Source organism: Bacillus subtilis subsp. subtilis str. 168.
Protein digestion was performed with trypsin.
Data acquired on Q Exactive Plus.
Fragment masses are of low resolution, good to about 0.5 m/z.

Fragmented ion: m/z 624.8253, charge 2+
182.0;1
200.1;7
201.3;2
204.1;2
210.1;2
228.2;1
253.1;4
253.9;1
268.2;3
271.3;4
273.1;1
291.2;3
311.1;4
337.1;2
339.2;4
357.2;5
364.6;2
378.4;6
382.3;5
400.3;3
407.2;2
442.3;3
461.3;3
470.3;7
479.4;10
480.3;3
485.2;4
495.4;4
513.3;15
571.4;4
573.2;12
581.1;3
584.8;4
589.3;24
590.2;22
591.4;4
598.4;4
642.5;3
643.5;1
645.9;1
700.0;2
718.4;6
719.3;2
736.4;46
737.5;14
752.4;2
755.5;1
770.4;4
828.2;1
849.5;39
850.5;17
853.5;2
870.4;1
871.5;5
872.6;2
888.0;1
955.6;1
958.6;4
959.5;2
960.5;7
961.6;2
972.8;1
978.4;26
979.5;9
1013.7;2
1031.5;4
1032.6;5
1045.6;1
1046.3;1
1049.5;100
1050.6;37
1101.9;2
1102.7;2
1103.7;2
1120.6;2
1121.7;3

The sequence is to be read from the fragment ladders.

Precursor (2+) at m/z 624.8253: neutral mass 1247.636 Da.

In the y series, reading runs from the C-terminus and begins at water plus a proton (19.018):
y? 291.2: +272.2 = a stretch of undetermined residues
y? 378.4: +87.2 = S
y? 479.4: +101.0 = T
y? 736.4: +257.0 = tentatively A + W, or C(+57.02) + P, or E + K/Q, or R + T, order unknown
y? 849.5: +113.1 = L/I
y? 978.4: +128.9 = E
y? 1049.5: +71.1 = A
Intact peptide (MH+) less the final y ion: 199.1 = tentatively A + K/Q, order unknown

The b series goes from the N-terminus, and its starting value is a proton (1.007):
b2 200.1: +199.1 = tentatively A + K/Q, order unknown
b3 271.3: +71.2 = A
b4 400.3: +129.0 = E
b5 513.3: +113.0 = L/I
b6 642.5: +129.2 = E
b7 770.4: +127.9 = K/Q
b8 871.5: +101.1 = T
b9 958.6: +87.1 = S
b11 1102.7: +144.1 = tentatively G + S, order unknown
From the last b ion to the whole peptide (MH+ - H2O): 127.9 = K/Q

Combined: (199.1 Da)AELE(K/Q)TS(144.1 Da)(K/Q). These steps give only the mass of each gap. Read L as L or I.

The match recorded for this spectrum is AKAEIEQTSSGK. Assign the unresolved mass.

AK weighs 199.132, for the gap of 199.1.
SG weighs 144.053, for the gap of 144.1.
Its calculated mass is 1247.636 Da, and the precursor gives 1247.636.

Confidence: confident
Fragment ions:
  291.2 y3
  378.4 y4
  479.4 y5
  736.4 y7
  849.5 y8
  978.4 y9
  1049.5 y10
  200.1 b2
  271.3 b3
  400.3 b4
  513.3 b5
  642.5 b6
  770.4 b7
  871.5 b8
  958.6 b9
  1102.7 b11
  461.3 y5-H2O
  718.4 y7-H2O
  960.5 y9-H2O
  1031.5 y10-H2O
  1032.6 y10-NH3
  253.1 b3-H2O
  382.3 b4-H2O
  495.4 b5-H2O
  853.5 b8-H2O
  485.2 a5
  589.3 y6-H2O or y11²⁺
  480.3 y5+i
  643.5 b6+i
  737.5 y7+i
  850.5 y8+i
  872.6 b8+i
  959.5 b9+i
  961.6 y9-H2O+i
  979.5 y9+i
  1050.6 y10+i